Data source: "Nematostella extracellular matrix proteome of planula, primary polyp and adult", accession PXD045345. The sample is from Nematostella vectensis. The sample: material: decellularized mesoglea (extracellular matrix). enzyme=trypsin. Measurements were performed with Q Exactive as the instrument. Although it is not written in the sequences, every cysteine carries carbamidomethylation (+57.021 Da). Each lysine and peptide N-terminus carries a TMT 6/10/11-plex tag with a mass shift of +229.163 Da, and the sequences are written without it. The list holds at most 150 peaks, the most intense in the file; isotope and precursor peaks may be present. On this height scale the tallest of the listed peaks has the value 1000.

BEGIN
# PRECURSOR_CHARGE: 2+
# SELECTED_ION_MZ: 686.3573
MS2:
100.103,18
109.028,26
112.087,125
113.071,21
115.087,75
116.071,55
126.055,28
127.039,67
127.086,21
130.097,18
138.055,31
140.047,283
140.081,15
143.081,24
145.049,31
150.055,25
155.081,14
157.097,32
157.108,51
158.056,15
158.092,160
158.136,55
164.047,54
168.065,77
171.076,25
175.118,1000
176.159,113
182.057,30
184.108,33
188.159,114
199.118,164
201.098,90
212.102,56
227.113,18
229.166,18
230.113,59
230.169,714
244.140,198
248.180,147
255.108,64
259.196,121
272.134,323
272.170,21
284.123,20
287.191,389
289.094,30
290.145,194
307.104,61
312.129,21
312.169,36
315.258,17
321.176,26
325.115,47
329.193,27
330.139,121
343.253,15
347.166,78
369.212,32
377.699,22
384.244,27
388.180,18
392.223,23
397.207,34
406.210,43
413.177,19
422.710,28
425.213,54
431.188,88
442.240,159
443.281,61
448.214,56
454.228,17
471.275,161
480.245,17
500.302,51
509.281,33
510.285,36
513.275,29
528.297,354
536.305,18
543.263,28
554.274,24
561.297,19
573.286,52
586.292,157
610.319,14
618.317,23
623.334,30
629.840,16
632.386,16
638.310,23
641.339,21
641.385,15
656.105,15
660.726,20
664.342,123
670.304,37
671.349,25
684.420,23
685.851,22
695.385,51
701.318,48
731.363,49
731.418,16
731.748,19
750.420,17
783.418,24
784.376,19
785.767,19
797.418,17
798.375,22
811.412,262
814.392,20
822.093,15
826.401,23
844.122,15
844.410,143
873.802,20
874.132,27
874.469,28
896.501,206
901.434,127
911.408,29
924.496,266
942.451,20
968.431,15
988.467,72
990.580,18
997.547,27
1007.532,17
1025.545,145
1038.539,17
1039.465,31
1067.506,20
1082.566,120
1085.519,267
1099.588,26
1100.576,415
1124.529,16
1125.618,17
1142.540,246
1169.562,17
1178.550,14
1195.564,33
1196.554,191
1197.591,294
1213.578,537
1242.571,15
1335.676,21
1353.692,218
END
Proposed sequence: GESGPPGITGDR
Confidence: 99%
Mods: only the fixed ones | Chemical formula: C54[13C]4H95N16[15N]O21 | Monoisotopic mass: 1370.6993 Da | Error: +0.5 ppm | Matched intensity: 43% | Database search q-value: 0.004 | Organism: Nematostella vectensis | Specificity: one end was not made by the enzyme
Ions assigned: 175.118 y(1), 290.145 y(2), 347.166 y(3), 448.214 y(4), 561.297 y(5), 618.317 y(6), 1085.519 y(11), 543.263 y(11)++, 287.191 b(1), 811.412 b(7), 924.496 b(8), 1025.545 b(9), 1082.566 b(10), 1197.591 b(11), 157.108 y(1)-H2O, 158.092 y(1)-NH3, 272.134 y(2)-H2O, 330.139 y(3)-NH3, 431.188 y(4)-NH3, 1067.506 y(11)-H2O, 1007.532 b(9)-H2O, 259.196 a(1), 783.418 a(7), 896.501 a(8), 997.547 a(9), 369.212 int PGIT, 112.087 imm. R-NH3, 230.169 cleaved tag